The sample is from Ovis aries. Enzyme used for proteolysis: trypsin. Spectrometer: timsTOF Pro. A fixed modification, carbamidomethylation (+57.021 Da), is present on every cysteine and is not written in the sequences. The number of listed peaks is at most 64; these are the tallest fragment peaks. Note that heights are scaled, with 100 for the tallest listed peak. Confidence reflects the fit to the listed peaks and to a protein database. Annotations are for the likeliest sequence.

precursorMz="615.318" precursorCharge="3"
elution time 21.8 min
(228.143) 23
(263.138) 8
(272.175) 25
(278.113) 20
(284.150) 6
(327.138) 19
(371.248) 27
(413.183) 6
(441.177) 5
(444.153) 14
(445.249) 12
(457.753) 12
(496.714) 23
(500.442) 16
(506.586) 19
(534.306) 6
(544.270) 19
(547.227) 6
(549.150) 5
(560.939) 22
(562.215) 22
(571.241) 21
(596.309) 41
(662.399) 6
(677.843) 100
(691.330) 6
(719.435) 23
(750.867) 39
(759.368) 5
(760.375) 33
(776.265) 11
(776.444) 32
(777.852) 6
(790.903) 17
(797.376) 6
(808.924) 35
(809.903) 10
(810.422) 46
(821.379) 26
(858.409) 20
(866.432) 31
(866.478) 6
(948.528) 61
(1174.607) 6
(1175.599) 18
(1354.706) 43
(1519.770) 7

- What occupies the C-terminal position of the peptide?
  Arginine [R].

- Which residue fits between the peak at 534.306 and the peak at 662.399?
  The separation is 128.093, consistent with lysine (K) at residue mass 128.095.

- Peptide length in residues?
  The peptide is 16 residues long.

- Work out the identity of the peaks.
  272.175 = y(2)+ | 441.177 = internal-YYN | 506.586 = y(13)+++ | 534.306 = y(4)+ | 596.309 = y(11)++ | 662.399 = y(5)+ | 677.843 = y(12)++ | 750.867 = y(13)-NH3++ | 759.368 = y(13)++ | 776.444 = y(7)+ | 948.528 = y(9)+

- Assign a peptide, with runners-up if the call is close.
  INVYYNEATGGKYVPR
Reliability: 99%
Competing matches: none